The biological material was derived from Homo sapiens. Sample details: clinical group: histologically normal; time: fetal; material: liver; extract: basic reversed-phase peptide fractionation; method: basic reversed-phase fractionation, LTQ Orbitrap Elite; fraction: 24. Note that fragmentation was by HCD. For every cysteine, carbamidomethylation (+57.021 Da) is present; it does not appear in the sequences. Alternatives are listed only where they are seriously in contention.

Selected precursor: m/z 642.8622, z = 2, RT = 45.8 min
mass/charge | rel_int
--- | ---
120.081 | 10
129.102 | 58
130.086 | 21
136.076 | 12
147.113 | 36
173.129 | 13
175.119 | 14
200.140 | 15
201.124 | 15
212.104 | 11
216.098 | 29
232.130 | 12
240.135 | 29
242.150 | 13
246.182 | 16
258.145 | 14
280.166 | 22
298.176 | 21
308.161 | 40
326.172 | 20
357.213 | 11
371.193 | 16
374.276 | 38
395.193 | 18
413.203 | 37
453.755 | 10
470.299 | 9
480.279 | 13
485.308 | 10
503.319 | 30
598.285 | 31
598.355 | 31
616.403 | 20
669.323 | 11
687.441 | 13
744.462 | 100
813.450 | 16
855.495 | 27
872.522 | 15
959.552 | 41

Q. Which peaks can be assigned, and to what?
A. 147.11 [y(1) +K], 246.18 [y(2) +V], 374.28 [y(3) +K], 503.32 [y(4) +E], 616.40 [y(5) +I], 687.44 [y(6) +A], 744.46 [y(7) +G], 872.52 [y(8) +Q], 959.55 [y(9) +S], 480.28 [y(9)^2+], 326.17 [b(3) +(pyro)-QTI], 413.20 [b(4) +S], 598.29 [b(6) +QG], 669.32 [b(7) +A], 129.10 [y(1)-H2O], 130.09 [y(1)-NH3], 485.31 [y(4)-H2O], 855.50 [y(8)-NH3], 308.16 [b(3)-H2O], 395.19 [b(4)-H2O], 298.18 [a(3)], 173.13 [IS-CO internal], 201.12 [IS internal], 216.10 [SQ internal], 240.14 [EK-H2O internal], 242.15 [GAI internal], 258.15 [EK internal], 357.21 [EKV internal], 371.19 [GAIE internal], 470.30 [IEKV internal]

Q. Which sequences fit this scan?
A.
- (pyro)-QTISQGAIEKVK [0.99]

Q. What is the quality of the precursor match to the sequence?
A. m/z calculated: 642.8615. Resulting error: +1.0 ppm.

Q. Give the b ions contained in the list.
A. b3, b4, b6 and b7.